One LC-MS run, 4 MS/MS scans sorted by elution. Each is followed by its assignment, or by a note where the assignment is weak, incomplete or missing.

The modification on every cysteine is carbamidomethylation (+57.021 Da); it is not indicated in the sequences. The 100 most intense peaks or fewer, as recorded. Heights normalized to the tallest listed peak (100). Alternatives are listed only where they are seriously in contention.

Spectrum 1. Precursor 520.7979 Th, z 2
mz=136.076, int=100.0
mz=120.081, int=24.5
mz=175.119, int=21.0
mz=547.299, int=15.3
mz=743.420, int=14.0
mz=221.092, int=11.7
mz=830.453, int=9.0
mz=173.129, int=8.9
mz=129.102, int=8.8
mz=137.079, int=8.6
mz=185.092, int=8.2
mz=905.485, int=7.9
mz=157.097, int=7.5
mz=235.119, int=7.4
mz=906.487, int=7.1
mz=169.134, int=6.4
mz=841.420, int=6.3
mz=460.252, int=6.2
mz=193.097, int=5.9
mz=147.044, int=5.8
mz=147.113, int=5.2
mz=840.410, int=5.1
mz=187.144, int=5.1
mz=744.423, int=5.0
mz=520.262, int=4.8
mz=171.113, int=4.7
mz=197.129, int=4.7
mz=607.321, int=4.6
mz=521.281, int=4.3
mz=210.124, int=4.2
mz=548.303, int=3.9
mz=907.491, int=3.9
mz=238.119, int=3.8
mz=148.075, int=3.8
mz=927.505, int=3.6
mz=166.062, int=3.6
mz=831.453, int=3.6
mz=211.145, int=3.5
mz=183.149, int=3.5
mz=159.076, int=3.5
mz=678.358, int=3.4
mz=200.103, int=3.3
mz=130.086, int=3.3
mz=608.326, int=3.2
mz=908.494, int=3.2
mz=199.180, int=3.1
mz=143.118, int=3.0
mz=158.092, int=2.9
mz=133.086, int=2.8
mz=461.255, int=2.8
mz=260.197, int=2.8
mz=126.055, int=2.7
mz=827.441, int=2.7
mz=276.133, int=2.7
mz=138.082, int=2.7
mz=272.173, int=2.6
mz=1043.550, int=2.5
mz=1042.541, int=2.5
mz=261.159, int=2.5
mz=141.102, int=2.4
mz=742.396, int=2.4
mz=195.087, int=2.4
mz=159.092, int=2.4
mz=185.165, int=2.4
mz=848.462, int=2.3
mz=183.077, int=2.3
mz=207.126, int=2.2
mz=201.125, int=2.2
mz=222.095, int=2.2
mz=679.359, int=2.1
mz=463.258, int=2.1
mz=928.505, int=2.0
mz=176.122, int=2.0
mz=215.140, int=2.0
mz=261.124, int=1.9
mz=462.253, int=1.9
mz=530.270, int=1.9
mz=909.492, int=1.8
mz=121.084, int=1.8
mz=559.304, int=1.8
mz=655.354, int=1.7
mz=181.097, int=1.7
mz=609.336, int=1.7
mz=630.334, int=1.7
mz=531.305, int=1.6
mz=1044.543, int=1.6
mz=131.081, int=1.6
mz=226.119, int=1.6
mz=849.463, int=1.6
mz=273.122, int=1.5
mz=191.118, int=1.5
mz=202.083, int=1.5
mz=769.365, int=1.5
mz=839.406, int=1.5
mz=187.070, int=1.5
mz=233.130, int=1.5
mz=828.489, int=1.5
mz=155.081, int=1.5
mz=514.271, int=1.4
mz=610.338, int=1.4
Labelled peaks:
| m/z | ion |
|---|---|
| 175.119 | y(1) |
| 547.299 | y(4) |
| 743.420 | y(6) |
| 830.453 | y(7) |
| 927.505 | y(8) |
| 211.145 | b(2) |
| 158.092 | y(1)-NH3 |
| 530.270 | y(4)-NH3 |
| 848.462 | b(8)-H2O |
| 183.149 | a(2) |
| 120.081 | imm. F |
| 121.084 | imm. F isotope |
| 176.122 | y(1) isotope |
| 548.303 | y(4) isotope |
| 744.423 | y(6) isotope |
| 831.453 | y(7) isotope |
| 849.463 | b(8)-H2O isotope |
| 928.505 | y(8) isotope |
Matches:
1. IPSPVPQFR (fairly confident, 90%)
Theoretical neutral mass: 1039.5815 Da; Neutral mass: 1039.581 Da; Residues whose order the peaks leave open: P4-V5, P6-F8
Further peaks fit a co-eluting peptide: YGTPPHGGLAFGLDR (3+), giving b(2) 221.092, y(4) 460.252, y(5) 607.321, y(6) 678.358, y(9) 905.485, y(10) 1042.541

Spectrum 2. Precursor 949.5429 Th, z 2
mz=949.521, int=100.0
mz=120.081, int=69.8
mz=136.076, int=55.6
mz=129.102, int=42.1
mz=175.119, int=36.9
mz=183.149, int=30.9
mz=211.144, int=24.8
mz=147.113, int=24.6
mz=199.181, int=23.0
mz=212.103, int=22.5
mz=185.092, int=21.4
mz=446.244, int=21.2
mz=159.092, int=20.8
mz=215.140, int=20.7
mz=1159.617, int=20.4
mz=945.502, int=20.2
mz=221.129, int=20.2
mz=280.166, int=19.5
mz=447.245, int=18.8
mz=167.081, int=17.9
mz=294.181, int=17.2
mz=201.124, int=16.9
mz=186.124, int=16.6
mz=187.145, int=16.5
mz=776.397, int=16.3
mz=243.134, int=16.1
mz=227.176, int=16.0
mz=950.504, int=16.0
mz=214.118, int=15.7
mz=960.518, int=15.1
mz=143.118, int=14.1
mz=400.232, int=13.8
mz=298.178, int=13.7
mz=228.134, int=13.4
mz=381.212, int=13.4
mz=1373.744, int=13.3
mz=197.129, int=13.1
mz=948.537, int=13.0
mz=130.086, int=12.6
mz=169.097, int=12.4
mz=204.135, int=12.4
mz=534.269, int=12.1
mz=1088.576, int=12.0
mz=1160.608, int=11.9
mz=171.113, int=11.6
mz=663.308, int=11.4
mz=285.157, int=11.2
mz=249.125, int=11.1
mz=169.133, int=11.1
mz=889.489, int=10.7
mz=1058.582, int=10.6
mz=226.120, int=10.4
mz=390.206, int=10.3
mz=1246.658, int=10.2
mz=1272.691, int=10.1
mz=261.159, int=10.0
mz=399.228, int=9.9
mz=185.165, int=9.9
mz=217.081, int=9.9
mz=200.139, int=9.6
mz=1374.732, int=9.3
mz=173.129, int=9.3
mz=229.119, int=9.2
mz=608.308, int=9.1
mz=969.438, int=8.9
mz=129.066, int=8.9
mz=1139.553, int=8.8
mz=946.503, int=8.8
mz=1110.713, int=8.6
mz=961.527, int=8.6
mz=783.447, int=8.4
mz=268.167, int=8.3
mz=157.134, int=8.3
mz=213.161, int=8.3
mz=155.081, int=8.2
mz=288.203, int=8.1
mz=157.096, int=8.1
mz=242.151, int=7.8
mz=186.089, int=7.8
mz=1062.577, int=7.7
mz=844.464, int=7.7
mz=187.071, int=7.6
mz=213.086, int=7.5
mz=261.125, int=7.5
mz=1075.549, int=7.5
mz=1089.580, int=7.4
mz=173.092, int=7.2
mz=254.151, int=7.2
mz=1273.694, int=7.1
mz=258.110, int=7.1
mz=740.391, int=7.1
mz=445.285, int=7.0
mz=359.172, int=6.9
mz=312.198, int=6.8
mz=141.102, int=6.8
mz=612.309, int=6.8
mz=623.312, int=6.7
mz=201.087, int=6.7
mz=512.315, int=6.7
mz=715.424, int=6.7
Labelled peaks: nothing assigned
Matches: no reliable match
Neutral mass: 1897.071 Da

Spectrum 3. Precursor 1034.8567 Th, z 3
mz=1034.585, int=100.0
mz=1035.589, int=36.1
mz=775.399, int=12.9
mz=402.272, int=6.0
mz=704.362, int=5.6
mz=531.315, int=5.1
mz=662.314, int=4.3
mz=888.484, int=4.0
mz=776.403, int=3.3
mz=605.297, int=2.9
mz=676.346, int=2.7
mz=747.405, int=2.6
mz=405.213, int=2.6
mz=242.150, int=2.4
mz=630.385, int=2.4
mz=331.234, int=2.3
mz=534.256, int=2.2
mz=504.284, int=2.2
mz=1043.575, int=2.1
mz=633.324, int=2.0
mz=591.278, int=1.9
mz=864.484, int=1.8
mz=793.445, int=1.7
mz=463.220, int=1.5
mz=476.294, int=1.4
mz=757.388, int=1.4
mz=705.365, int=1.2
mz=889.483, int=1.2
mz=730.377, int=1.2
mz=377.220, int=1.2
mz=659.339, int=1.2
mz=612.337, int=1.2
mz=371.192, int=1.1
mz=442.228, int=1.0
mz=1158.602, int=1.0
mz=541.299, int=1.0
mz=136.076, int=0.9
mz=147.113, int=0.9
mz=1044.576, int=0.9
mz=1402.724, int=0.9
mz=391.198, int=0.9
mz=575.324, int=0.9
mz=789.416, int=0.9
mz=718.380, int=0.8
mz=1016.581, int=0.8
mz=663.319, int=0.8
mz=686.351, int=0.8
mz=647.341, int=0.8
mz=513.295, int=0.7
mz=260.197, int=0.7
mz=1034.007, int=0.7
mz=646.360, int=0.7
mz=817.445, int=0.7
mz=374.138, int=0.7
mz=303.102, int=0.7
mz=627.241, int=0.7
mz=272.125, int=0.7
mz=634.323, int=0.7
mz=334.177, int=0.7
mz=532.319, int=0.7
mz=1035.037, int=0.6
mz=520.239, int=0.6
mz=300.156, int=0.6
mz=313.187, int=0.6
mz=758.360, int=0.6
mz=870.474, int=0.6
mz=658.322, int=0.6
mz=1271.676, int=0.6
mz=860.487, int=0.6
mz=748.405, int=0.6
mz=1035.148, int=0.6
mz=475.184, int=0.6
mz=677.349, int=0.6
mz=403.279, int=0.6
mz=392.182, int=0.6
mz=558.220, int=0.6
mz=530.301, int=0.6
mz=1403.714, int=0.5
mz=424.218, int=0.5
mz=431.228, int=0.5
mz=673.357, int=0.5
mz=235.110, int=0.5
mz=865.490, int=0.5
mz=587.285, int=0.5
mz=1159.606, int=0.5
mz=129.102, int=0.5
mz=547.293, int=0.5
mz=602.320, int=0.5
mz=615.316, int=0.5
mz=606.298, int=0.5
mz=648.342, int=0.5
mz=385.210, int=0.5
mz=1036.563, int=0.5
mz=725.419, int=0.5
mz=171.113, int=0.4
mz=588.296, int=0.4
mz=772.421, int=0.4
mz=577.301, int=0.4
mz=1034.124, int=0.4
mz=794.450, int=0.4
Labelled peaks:
| m/z | ion |
|---|---|
| 1043.575 | y(9) |
| 1158.602 | y(10) |
| 1271.676 | y(11) |
| 1402.724 | y(12) |
| 303.102 | b(2) |
| 374.138 | b(3) |
| 475.184 | b(4) |
| 558.220 | b(5)-H2O |
| 1044.576 | y(9) isotope |
| 1159.606 | y(10) isotope |
Matches:
1. [Acetyl]-MEATTSLLDAAAVGDLVMLDPLSEESLLR (fairly confident, 85%)
2. another sequence or form (doubtful, 15%)
Theoretical neutral mass: 3101.5512 Da; Species: Gallus gallus; Neutral mass: 3101.548 Da; Residues whose order the peaks leave open: M1-E2, T5-V17, P21-R29

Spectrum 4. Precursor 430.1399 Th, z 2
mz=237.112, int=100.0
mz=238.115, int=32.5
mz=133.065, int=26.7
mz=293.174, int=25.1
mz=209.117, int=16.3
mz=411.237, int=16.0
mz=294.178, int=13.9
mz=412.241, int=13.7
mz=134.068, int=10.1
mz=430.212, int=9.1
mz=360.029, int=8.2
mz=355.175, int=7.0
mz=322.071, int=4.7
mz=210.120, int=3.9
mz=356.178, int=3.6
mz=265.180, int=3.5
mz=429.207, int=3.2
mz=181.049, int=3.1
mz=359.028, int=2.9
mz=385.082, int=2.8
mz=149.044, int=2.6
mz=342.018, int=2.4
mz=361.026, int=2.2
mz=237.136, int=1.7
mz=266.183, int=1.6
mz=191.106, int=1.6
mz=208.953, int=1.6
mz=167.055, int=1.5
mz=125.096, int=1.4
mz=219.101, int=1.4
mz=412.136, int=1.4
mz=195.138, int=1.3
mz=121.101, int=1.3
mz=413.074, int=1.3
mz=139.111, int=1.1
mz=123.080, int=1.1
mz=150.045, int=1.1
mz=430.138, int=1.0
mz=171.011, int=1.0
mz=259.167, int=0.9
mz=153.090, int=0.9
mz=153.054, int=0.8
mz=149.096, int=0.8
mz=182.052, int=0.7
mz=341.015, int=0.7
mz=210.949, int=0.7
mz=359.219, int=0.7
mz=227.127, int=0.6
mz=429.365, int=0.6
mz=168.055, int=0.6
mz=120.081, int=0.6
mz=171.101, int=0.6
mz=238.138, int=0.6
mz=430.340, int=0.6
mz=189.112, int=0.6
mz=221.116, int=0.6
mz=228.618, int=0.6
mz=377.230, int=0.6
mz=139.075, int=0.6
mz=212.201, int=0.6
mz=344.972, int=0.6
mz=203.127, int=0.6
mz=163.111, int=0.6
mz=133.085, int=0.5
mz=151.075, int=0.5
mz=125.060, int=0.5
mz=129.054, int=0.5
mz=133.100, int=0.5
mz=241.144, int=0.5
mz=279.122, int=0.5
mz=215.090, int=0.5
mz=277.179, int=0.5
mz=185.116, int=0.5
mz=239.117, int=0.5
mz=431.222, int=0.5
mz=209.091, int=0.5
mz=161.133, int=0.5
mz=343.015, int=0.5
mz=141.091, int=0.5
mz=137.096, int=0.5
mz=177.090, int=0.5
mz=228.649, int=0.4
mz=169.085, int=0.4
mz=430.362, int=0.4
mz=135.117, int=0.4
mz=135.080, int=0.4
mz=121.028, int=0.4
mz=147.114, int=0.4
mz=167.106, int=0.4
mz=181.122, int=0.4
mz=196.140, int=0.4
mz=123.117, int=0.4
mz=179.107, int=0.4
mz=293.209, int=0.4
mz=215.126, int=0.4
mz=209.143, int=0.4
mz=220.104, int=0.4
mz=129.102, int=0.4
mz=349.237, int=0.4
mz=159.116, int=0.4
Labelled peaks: nothing assigned
Matches: unknown
Neutral mass: 858.265 Da

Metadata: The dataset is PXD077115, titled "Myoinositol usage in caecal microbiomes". Sample source (organism): Gallus gallus. The study asks how gut bacteria of laying hens use myo-inositol, using anaerobic enrichment cultures from ileal and caecal digesta of three hens grown in minimal medium without myo-inositol, with unlabelled myo-inositol or with 13C-labelled myo-inositol. Cultures were sampled over a 36 h time course for metaproteomics with protein stable-isotope probing and 13C-NMR metabolomics. Culture cell pellets washed in PBS, lysed in SDS buffer, SDS-PAGE with in-gel trypsin digestion, C18 stage-tip cleanup; label-free LC-MS/MS on Orbitrap; protein-SIP analysis with Sipros4. The sample: material: enrichment culture cell pellet from caecal digesta; treatment: 13C-labelled myo-inositol, 1 mM; dose: 1 mM; time: 8 hour incubation; medium: anaerobic minimal medium, 39 °C. The protease used was trypsin. The instrument was Q Exactive HF, and the fragmentation method was HCD.